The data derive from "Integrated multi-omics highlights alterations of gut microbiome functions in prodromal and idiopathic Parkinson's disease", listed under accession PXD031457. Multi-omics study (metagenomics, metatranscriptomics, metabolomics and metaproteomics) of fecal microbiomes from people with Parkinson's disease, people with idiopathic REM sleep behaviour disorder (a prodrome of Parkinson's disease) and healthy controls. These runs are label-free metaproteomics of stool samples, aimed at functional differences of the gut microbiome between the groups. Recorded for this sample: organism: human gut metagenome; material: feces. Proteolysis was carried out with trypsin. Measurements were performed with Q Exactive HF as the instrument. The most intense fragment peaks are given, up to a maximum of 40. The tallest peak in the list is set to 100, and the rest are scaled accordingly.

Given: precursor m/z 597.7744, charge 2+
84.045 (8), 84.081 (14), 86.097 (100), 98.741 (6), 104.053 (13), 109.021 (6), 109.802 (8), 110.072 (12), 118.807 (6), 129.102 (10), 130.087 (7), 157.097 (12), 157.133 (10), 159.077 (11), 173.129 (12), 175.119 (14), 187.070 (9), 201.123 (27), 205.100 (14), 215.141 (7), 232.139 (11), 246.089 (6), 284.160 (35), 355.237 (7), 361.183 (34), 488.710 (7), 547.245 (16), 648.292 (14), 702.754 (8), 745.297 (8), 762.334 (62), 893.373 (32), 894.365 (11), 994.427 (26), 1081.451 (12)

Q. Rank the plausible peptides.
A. LSTMNTADEGR (firm)

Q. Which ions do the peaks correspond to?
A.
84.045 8 imm(E-H2O)
84.081 14 ?
86.097 100 imm(L/I)
98.741 6 ?
104.053 13 imm(M)
109.021 6 ?
109.802 8 ?
110.072 12 ?
118.807 6 ?
129.102 10 ?
130.087 7 ?
157.097 12 ?
157.133 10 ?
159.077 11 internal AD-CO
173.129 12 a2
175.119 14 y1
187.070 9 internal AD
201.123 27 b2
205.100 14 ?
215.141 7 ?
232.139 11 y2
246.089 6 internal MN
284.160 35 b3-H2O
355.237 7 ?
361.183 34 y3
488.710 7 y9-H2O^2
547.245 16 b5
648.292 14 b6
702.754 8 ?
745.297 8 y7-NH3
762.334 62 y7
893.373 32 y8
894.365 11 y8 M+1
994.427 26 y9
1081.451 12 y10

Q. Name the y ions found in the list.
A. y1, y2, y3, y7, y8, y9 and y10.

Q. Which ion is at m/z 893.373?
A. The m/z 893.373 peak is y8, meaning the last 8 residues (MNTADEGR), charge 1+.